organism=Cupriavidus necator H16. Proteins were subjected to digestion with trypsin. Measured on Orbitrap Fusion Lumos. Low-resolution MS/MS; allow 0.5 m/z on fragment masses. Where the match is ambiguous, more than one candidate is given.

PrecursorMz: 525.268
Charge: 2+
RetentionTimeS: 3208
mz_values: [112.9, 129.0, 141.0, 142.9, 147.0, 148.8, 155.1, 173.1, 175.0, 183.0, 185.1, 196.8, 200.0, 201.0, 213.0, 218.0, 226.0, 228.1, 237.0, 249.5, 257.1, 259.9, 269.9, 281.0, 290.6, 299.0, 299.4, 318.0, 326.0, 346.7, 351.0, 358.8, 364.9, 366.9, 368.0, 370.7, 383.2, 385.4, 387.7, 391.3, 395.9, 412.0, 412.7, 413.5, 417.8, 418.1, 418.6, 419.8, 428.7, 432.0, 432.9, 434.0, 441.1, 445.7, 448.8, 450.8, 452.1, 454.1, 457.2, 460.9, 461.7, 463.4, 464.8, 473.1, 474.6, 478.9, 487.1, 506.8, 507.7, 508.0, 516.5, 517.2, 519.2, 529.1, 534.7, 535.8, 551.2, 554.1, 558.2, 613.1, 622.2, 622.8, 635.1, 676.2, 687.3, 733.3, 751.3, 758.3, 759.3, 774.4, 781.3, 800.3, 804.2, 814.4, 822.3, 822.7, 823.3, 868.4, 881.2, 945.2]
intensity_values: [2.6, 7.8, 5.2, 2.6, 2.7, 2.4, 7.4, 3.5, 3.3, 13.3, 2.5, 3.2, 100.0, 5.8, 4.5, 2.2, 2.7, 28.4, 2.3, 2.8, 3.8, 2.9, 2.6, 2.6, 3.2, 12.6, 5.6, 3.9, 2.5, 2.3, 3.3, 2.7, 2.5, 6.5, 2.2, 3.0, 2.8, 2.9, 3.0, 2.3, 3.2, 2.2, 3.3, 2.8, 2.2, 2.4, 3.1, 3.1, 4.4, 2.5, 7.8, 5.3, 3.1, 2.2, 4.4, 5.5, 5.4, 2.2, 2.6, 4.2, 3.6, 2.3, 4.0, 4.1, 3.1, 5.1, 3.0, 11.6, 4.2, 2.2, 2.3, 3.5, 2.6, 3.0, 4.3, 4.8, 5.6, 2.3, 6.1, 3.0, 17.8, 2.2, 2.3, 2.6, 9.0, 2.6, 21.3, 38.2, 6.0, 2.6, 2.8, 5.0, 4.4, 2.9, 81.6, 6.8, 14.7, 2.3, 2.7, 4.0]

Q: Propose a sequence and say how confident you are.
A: NIAEAVM(+15.99)SAK, probability 99%

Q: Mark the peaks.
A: 129.0 = y1-H2O, 147.0 = y1, 200.0 = a2, 218.0 = y2, 228.1 = b2, 299.0 = b3, 452.1 = y4, 551.2 = y5, 622.2 = y6, 751.3 = y7, 814.4 = b8-H2O, 822.3 = y8

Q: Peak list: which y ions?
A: y1, y2, y4, y5, y6, y7 and y8.

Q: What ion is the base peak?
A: The peak at m/z 200.0 is a2: the first 2 residues (NI), charge 1+, minus CO.